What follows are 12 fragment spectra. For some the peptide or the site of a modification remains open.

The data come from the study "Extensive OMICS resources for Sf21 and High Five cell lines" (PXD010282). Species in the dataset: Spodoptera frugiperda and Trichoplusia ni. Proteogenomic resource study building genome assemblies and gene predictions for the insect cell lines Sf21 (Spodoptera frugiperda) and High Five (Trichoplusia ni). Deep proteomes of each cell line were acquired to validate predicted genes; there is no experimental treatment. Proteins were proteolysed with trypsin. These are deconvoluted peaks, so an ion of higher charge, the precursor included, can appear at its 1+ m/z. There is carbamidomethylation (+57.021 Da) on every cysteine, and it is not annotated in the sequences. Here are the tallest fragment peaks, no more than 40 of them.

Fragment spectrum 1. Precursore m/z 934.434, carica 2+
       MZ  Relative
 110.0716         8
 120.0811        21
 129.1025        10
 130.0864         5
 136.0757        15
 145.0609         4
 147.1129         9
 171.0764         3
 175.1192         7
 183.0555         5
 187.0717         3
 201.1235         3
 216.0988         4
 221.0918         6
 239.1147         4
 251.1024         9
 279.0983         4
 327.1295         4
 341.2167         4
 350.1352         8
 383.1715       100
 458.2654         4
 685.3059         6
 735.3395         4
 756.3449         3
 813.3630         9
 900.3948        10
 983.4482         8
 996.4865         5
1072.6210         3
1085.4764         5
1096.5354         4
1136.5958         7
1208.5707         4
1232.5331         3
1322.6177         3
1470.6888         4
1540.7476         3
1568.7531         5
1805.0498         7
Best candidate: unidentified

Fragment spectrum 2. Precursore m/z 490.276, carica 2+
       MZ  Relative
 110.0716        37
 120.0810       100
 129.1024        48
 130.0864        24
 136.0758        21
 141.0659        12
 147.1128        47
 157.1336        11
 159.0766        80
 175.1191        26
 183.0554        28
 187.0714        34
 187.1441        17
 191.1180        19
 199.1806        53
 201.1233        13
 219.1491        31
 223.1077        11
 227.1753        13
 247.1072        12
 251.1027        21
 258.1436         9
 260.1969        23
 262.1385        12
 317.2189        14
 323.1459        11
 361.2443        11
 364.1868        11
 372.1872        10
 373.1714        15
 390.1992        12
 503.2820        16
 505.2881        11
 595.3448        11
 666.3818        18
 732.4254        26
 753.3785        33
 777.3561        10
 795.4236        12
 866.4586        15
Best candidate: ILSYLQDK
Reliability: high
Calculated mass: 978.5386 Da | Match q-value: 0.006 | Order not shown by the fragments: S3-Y4
Annotation:
147.1128	y1
262.1385	y2
390.1992	y3
503.2820	y4
753.3785	y6
866.4586	y7
227.1753	b2
129.1024	y1-H2O
130.0864	y1-NH3
372.1872	y3-H2O
373.1714	y3-NH3
199.1806	a2
364.1868	internal LSY
136.0758	imm(Y)

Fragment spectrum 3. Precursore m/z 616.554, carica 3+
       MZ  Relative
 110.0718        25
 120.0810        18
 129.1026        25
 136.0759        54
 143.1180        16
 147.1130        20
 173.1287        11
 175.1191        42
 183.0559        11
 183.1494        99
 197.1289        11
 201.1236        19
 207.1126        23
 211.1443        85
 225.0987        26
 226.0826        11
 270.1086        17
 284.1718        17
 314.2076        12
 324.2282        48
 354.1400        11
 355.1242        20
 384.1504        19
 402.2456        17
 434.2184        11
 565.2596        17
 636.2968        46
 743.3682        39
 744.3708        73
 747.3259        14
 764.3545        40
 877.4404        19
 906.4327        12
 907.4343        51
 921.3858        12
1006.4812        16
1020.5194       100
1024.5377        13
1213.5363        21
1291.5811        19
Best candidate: unknown

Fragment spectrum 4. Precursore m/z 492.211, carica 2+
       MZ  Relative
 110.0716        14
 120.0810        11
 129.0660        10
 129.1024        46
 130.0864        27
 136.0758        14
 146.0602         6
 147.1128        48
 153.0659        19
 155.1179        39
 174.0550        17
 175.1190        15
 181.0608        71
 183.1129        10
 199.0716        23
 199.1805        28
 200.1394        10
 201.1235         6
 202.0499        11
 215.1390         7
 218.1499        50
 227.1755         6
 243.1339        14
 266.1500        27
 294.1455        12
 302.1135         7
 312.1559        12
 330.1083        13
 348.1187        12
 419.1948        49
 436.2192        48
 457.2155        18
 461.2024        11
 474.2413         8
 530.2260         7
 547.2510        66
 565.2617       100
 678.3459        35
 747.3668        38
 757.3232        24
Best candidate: unidentified

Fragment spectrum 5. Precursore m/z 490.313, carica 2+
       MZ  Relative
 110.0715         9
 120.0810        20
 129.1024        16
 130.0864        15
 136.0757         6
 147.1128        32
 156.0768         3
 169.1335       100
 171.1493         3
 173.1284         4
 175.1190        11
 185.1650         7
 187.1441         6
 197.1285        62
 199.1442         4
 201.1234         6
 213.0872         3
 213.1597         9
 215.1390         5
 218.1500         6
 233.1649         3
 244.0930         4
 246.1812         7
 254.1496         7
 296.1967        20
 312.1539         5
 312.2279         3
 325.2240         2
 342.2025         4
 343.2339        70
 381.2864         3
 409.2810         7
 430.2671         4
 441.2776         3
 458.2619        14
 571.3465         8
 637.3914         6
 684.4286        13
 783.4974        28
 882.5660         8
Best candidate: PVVLIDPVK
Reliability: high
Calculated mass: 978.6114 Da | Order not shown by the fragments: none
Annotation:
147.1128	y1
246.1812	y2
343.2339	y3
458.2619	y4
571.3465	y5
684.4286	y6
783.4974	y7
882.5660	y8
197.1285	b2
296.1967	b3
409.2810	b4
637.3914	b6
129.1024	y1-H2O
130.0864	y1-NH3
325.2240	y3-H2O
169.1335	a2
381.2864	a4
171.1493	internal VV-CO
185.1650	internal VL-CO
199.1442	internal VV
213.0872	internal DP
213.1597	internal VL
312.1539	internal DPV
312.2279	internal VVL
342.2025	internal LID

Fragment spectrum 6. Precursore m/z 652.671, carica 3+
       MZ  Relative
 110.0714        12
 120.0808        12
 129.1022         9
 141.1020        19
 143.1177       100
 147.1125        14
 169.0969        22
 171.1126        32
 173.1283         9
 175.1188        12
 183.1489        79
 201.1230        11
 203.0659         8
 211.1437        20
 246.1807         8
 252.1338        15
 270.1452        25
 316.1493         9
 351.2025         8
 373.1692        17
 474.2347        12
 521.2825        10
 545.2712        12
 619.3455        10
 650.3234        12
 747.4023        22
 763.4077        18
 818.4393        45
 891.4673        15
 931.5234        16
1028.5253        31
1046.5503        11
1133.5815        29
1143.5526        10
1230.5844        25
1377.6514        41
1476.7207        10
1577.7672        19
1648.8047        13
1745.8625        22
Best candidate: unknown

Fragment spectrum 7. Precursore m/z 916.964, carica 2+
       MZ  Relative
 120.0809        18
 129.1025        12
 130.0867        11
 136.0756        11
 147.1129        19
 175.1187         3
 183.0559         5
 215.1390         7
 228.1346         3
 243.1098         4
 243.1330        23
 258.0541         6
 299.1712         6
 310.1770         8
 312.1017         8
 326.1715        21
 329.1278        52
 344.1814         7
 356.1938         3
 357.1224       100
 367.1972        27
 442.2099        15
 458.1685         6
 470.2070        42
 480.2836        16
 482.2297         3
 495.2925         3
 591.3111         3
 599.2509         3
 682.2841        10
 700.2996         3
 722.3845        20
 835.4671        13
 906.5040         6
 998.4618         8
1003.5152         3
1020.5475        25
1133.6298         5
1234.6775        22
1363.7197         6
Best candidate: unidentified

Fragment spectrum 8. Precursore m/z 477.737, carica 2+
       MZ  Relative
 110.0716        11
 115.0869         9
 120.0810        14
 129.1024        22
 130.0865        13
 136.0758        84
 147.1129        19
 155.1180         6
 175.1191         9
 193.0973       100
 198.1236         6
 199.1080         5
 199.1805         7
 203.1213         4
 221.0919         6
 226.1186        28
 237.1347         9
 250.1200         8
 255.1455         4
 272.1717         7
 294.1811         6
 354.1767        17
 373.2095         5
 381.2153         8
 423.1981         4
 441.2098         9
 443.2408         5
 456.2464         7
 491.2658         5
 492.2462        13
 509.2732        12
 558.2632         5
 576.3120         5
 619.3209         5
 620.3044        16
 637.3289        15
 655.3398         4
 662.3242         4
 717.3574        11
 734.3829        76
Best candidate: GYPQQSFK
Reliability: very high
Calculated mass: 953.4607 Da | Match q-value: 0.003 | Order not shown by the fragments: G1-Y2
Annotation:
147.1129	y1
294.1811	y2
381.2153	y3
509.2732	y4
637.3289	y5
734.3829	y6
221.0919	b2
129.1024	y1-H2O
130.0865	y1-NH3
491.2658	y4-H2O
492.2462	y4-NH3
619.3209	y5-H2O
620.3044	y5-NH3
717.3574	y6-NH3
193.0973	a2
198.1236	internal PQ-CO
226.1186	internal PQ
354.1767	internal PQQ
441.2098	internal PQQS
120.0810	imm(F)
136.0758	imm(Y)

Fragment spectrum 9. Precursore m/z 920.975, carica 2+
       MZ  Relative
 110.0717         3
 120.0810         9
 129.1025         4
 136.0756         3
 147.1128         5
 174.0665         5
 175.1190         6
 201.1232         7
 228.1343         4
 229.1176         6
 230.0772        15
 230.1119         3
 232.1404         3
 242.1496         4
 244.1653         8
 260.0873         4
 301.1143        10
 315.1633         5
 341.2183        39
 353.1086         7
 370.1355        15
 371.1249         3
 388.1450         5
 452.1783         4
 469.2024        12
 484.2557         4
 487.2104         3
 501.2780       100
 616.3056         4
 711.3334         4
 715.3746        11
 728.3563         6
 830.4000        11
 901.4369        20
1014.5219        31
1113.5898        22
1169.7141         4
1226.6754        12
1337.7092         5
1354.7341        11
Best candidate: not identified

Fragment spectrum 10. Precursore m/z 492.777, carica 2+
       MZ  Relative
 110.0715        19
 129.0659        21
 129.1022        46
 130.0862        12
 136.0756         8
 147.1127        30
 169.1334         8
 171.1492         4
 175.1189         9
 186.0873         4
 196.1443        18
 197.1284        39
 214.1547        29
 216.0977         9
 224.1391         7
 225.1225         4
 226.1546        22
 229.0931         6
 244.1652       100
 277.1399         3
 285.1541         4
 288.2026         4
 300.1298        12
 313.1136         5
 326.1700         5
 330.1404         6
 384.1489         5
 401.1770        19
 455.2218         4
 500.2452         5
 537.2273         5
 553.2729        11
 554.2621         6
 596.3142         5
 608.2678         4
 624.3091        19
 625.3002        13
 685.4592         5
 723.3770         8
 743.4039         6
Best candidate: QITNNAVPK
Reliability: high
Calculated mass: 983.5400 Da | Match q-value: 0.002 | Order not shown by the fragments: Q1-I2, T3-V7
Annotation:
147.1127	y1
244.1652	y2
743.4039	y7
129.1022	y1-H2O
130.0862	y1-NH3
226.1546	y2-H2O
224.1391	b2-H2O
225.1225	b2-NH3
326.1700	b3-NH3
553.2729	b5-H2O
554.2621	b5-NH3
624.3091	b6-H2O
625.3002	b6-NH3
723.3770	b7-H2O
214.1547	a2
169.1334	internal VP-CO
186.0873	internal NA
197.1284	internal VP
216.0977	internal TN
229.0931	internal NN
285.1541	internal NAV
300.1298	internal NNA
330.1404	internal TNN
401.1770	internal TNNA

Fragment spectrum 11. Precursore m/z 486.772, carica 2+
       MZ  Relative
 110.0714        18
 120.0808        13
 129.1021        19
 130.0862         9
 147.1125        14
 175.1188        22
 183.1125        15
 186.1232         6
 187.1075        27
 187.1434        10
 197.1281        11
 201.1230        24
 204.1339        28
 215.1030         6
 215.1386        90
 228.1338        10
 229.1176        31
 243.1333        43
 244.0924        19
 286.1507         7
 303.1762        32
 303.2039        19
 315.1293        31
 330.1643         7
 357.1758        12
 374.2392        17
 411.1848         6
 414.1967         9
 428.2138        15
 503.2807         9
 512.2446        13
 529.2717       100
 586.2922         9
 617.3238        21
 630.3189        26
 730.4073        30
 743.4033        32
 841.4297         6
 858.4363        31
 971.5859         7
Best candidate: LEINEAVGK
Reliability: very high
Calculated mass: 971.5288 Da | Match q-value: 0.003 | Order not shown by the fragments: L1-E2
Annotation:
147.1125	y1
204.1339	y2
303.2039	y3
374.2392	y4
503.2807	y5
617.3238	y6
730.4073	y7
243.1333	b2
129.1021	y1-H2O
130.0862	y1-NH3
186.1232	y2-H2O
187.1075	y2-NH3
215.1386	a2
228.1338	internal AVG
315.1293	internal NEA
357.1758	internal EIN
414.1967	internal NEAV
428.2138	internal INEA

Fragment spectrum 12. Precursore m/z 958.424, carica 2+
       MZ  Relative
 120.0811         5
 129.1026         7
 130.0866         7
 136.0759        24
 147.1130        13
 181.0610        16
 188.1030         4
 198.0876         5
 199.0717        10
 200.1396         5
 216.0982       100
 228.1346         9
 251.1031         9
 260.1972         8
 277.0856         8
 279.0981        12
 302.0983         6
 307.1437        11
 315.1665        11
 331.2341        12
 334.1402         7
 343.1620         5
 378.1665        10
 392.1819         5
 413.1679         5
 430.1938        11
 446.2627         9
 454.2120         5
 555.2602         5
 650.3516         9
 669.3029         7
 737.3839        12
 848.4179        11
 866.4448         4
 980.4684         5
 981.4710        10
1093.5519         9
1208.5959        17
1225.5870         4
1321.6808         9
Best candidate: unassigned